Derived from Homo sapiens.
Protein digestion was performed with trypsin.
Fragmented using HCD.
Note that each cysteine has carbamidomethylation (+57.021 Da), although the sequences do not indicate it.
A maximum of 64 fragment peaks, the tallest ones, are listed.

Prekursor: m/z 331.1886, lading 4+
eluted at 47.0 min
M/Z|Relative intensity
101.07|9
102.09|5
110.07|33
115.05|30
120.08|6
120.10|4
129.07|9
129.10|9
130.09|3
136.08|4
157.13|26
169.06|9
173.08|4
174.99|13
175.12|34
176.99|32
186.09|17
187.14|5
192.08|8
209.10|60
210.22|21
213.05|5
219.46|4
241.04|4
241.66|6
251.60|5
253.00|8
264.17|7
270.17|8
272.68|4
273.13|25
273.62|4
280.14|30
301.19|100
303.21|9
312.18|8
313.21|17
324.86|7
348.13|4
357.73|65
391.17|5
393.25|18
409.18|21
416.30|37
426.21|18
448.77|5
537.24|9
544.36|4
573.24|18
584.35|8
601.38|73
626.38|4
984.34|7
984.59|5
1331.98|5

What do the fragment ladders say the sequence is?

The precursor has m/z 331.1886 and charge 4+, which gives a neutral mass of 1320.725 Da.

y series, read from the C-terminus, beginning at water plus a proton (19.018):
y1 175.12: +156.10 = R
y2 303.21: +128.09 = K
y3 416.30: +113.09 = L/I
y4 544.36: +128.06 = Q
y5 601.38: +57.02 = G
Gap between the last y ion and the whole peptide (MH+): 720.35 = a gap, not read here

The b ladder begins at 1.007 (a proton) and is read from the N-terminus:
b2 209.10: +208.09 = tentatively A + H, order unknown
b3 280.14: +71.04 = A
b4 409.18: +129.04 = E
b5 537.24: +128.06 = Q

Between the cleavages of b 537.24 and y 601.38, by the precursor mass: 184.12 = tentatively A + L/I, order unknown

Putting the steps together: <gap 208.09>AEQ<gap 184.12>GQLKR. This is not a full sequence. Each L may be isoleucine.

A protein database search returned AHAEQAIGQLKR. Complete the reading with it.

208.09: AH, 208.096 by calculation
184.12: AI, 184.121 by calculation
The peptide's calculated mass is 1320.726 Da.

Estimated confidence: 99%
Ions assigned: 101.07 imm. Q, 110.07 imm. H, 175.12 y1, 186.09 internal GQ, 209.10 b2, 264.17 y4-NH3++, 272.68 y4++, 280.14 b3, 301.19 y5++, 303.21 y2, 357.73 y6++, 391.17 b4-H2O, 393.25 y7++, 409.18 b4, 416.30 y3, 448.77 y8-NH3++, 537.24 b5, 544.36 y4, 584.35 y5-NH3, 601.38 y5